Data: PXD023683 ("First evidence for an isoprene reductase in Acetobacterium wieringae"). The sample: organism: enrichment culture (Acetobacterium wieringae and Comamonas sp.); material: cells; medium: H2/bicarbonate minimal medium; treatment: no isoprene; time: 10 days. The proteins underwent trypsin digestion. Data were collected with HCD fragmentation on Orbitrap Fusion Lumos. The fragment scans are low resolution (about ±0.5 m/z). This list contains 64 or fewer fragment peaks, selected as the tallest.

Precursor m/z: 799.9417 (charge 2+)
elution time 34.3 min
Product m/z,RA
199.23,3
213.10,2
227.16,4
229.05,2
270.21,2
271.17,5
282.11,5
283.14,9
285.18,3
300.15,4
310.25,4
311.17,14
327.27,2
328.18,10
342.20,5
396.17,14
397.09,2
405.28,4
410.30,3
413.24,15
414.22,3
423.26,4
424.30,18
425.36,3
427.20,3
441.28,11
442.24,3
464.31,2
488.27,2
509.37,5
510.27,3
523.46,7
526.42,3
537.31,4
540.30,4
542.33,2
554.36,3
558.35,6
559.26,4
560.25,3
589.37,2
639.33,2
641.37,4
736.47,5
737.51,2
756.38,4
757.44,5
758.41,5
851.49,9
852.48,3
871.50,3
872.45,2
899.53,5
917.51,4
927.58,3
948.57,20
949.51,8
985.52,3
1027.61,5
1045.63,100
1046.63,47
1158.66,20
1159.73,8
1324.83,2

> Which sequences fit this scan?
IGNGVIPPPITTEYK
Confidence: secure, 99%
Other possibilities: none

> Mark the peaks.
285.18  b(3)
310.25  y(2)
342.20  b(4)
413.24  a(5)
423.26  b(5)-H2O
424.30  b(5)-NH3
425.36  b(5)-NH3 13C
441.28  b(5)
442.24  b(5) 13C
526.42  a(6)
537.31  b(6)-NH3
540.30  y(4)
554.36  b(6)
641.37  y(5)
736.47  y(6)-H2O
737.51  y(6)-H2O 13C
851.49  y(7)
852.48  y(7) 13C
948.57  y(8)
949.51  y(8) 13C
1027.61  y(9)-H2O
1045.63  y(9)
1046.63  y(9) 13C
1158.66  y(10)
1159.73  y(10) 13C

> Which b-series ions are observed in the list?
b3, b4, b5 and b6.

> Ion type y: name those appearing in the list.
y2, y4, y5, y7, y8, y9 and y10.

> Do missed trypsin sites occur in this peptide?
Missed sites: 0.